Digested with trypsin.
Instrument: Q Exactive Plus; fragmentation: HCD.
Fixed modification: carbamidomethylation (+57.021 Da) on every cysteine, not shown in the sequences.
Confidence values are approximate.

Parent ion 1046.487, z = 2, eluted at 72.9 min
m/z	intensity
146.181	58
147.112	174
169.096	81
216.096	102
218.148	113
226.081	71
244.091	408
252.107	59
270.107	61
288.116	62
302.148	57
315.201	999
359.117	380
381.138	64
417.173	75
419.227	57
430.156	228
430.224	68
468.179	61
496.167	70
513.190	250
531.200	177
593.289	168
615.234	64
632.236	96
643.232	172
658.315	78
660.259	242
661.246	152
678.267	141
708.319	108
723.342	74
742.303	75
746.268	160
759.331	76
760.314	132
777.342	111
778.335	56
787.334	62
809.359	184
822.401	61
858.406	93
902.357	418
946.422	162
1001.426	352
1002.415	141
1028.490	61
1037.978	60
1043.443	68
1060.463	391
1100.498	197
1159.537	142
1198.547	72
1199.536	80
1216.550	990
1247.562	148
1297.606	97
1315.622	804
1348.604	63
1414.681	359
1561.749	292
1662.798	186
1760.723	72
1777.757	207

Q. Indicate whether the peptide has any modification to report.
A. The answer is no.

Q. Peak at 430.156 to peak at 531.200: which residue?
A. It works out to 101.044, which fits threonine (T) (residue mass 101.048).

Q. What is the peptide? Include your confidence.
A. NEDATFVVGVNHTDYDPAK, probability 0.99

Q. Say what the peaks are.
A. {"147.112": "y1", "218.148": "y2", "315.201": "y3", "430.224": "y4", "593.289": "y5", "708.319": "y6", "809.359": "y7", "946.422": "y8", "1060.463": "y9", "1159.537": "y10", "1216.550": "y11", "1315.622": "y12", "658.315": "y12²⁺", "1414.681": "y13", "1561.749": "y14", "1662.798": "y15", "244.091": "b2", "359.117": "b3", "430.156": "b4", "531.200": "b5", "678.267": "b6", "777.342": "b7", "1777.757": "b16", "1043.443": "y9-NH3", "1198.547": "y11-H2O", "1199.536": "y11-NH3", "1297.606": "y12-H2O", "226.081": "b2-H2O", "513.190": "b5-H2O", "660.259": "b6-H2O", "661.246": "b6-NH3", "759.331": "b7-H2O", "760.314": "b7-NH3", "858.406": "b8-H2O", "1760.723": "b16-NH3", "216.096": "a2", "1037.978": "precursor-NH3²⁺", "169.096": "int PA", "252.107": "int NH", "270.107": "int DAT-H2O", "288.116": "int DAT", "419.227": "int ATFV", "468.179": "int NHTD"}